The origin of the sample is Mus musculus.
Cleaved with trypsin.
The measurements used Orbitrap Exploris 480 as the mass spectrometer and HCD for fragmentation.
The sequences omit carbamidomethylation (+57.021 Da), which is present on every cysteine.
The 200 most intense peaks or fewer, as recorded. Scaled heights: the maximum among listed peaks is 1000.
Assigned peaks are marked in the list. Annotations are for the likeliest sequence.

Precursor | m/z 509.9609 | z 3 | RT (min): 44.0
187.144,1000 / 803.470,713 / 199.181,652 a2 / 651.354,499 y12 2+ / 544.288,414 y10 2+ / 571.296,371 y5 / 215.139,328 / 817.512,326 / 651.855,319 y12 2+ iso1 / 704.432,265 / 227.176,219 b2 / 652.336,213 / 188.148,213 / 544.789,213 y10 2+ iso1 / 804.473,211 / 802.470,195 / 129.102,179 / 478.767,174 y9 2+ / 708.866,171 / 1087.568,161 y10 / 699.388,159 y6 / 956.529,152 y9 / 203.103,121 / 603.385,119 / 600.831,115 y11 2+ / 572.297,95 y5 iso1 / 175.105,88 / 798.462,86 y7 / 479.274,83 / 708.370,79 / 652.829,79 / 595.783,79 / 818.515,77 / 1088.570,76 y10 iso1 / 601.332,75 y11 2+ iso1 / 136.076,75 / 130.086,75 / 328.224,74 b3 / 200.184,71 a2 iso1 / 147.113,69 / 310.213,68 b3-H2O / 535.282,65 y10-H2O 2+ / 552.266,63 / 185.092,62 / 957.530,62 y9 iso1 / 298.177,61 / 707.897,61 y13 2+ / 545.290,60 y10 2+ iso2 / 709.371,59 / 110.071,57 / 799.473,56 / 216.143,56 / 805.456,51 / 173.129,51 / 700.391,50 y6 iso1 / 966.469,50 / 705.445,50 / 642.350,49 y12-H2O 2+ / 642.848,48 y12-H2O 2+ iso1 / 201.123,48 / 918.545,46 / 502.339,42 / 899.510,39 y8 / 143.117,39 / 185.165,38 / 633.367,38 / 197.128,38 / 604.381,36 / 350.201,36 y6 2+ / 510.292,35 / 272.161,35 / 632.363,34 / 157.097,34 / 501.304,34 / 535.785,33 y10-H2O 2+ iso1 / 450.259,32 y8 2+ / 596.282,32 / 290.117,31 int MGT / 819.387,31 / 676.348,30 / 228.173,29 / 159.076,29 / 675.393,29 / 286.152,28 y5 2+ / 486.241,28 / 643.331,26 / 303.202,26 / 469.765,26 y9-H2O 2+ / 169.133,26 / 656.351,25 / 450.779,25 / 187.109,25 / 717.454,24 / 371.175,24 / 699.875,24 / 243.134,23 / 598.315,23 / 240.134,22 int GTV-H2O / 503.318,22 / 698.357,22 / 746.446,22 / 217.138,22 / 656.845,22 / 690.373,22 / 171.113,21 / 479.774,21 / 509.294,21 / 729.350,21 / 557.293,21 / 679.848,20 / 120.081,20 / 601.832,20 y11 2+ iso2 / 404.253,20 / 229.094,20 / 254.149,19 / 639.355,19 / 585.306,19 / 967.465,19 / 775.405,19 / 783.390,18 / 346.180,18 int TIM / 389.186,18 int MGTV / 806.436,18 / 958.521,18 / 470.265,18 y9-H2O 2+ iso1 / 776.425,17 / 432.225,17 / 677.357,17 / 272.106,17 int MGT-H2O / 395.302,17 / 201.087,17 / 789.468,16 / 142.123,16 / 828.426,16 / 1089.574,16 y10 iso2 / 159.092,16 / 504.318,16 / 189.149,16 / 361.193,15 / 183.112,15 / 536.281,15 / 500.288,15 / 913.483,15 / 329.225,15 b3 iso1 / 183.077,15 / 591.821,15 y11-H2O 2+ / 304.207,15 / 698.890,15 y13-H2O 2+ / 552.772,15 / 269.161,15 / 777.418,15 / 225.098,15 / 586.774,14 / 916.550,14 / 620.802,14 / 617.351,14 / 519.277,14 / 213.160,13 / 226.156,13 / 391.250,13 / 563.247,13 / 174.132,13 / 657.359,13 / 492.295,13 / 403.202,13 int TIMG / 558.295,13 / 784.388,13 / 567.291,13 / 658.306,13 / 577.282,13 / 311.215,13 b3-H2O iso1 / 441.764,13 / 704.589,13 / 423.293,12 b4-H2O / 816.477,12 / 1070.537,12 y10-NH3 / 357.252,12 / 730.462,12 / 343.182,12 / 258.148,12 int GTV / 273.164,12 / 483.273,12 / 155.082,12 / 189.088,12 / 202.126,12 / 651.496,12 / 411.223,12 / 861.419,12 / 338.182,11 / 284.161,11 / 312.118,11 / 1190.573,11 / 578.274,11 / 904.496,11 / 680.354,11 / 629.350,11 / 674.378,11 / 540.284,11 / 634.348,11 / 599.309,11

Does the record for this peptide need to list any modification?
No modification to report.

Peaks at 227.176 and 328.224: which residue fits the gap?
With a residue mass of 101.048, threonine (T) matches the gap of 101.048.

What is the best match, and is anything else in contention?
LITIMGTVKPNANR
ID confidence: very high, 99%